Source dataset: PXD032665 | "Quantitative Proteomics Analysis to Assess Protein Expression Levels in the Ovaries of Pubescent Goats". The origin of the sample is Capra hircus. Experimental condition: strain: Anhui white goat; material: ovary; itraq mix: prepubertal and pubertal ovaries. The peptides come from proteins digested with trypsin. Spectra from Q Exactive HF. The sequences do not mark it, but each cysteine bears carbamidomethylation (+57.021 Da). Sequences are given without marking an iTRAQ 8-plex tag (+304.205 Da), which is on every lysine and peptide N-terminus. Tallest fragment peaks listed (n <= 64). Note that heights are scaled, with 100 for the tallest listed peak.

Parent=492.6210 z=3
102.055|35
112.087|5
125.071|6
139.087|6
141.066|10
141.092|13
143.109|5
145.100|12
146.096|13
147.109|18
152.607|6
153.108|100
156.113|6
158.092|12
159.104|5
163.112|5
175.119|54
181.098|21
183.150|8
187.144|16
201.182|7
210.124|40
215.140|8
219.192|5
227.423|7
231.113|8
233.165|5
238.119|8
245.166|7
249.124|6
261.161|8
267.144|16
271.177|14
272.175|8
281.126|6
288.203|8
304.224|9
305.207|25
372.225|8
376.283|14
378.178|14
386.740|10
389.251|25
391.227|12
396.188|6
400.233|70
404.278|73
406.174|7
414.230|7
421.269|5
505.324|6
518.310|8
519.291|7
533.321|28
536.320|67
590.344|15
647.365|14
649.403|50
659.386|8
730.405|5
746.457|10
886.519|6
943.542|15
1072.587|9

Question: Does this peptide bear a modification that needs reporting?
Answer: Yes, this peptide has dehydration on T5.

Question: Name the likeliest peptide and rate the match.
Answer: VEGGT[Dehydrated]PLFTLR
Assignment confidence: good, 90%
Other possibilities: none

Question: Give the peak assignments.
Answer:
| m/z | ion |
|---|---|
| 102.055 | E immonium |
| 112.087 | R-NH3 immonium |
| 141.066 | int(GT[Dehydrated]) |
| 158.092 | y1-NH3 |
| 175.119 | y1 |
| 181.098 | int(T[Dehydrated]P) |
| 187.144 | int(TL-CO) |
| 215.140 | int(TL) |
| 231.113 | int(FT-H2O) |
| 233.165 | int(LF-CO) |
| 238.119 | int(GT[Dehydrated]P) |
| 249.124 | int(FT) |
| 261.161 | int(LF) |
| 271.177 | y2-NH3 |
| 288.203 | y2 |
| 372.225 | y3-NH3 |
| 376.283 | a1 |
| 389.251 | y3 |
| 404.278 | b1 |
| 505.324 | a2 |
| 518.310 | y4-H2O |
| 519.291 | y4-NH3 |
| 533.321 | b2 |
| 536.320 | y4 |
| 590.344 | b3 |
| 647.365 | b4 |
| 649.403 | y5 |
| 730.405 | b5 |
| 746.457 | y6 |
| 886.519 | y8 |
| 943.542 | y9 |
| 1072.587 | y10 |

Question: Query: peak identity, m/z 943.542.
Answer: The peak at m/z 943.542 belongs to y9, i.e. the last 9 residues (GGTPLFTLR), charge 1+.